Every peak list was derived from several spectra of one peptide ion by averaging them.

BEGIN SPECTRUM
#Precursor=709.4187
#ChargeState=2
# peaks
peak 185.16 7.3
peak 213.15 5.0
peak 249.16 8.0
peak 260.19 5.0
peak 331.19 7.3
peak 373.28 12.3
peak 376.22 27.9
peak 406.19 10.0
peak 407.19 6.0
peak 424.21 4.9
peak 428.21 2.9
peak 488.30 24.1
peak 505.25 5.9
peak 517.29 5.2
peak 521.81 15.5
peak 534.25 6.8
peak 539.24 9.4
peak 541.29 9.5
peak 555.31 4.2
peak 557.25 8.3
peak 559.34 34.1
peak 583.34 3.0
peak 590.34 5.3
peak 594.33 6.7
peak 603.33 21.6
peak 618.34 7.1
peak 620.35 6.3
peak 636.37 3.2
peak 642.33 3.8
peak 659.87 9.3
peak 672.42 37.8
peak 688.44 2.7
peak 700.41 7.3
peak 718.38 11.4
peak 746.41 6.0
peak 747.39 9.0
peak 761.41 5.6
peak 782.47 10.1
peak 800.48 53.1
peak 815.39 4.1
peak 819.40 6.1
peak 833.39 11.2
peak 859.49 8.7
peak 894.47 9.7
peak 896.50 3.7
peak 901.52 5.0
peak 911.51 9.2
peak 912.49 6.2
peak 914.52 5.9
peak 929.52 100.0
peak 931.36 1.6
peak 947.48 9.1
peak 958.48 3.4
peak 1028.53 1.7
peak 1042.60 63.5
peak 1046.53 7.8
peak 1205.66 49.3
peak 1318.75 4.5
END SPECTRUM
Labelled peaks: a2 at 185.16, b2 at 213.15, y2 at 260.19, y3 at 373.28, b3 at 376.22, YLE internal at 406.19, QIAD internal at 428.21, y4 at 488.30, y9(2+) at 521.81, YLEQ internal at 534.25, y5 at 559.34, a5 at 590.34, y10-18(2+) at 594.33, y10(2+) at 603.33, b5 at 618.34, y11(2+) at 659.87, y6 at 672.42, p-18(2+) at 700.41, b6 at 746.41, y7-18 at 782.47, y7 at 800.48, b7 at 859.49, y8-18 at 911.51, b8-18 at 912.49, y8 at 929.52, b9-17 at 1028.53, y9 at 1042.60, y10 at 1205.66, y11 at 1318.75
Candidate sequences:
- VLYLEQIADILK: confident
Molecular formula: C67H112N14O19 | Calculated monoisotopic mass: 1416.8228 Da | Backbone bonds with an ion: 10 of 11

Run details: Sample source (organism): Zea mays. The data were collected using CID fragmentation.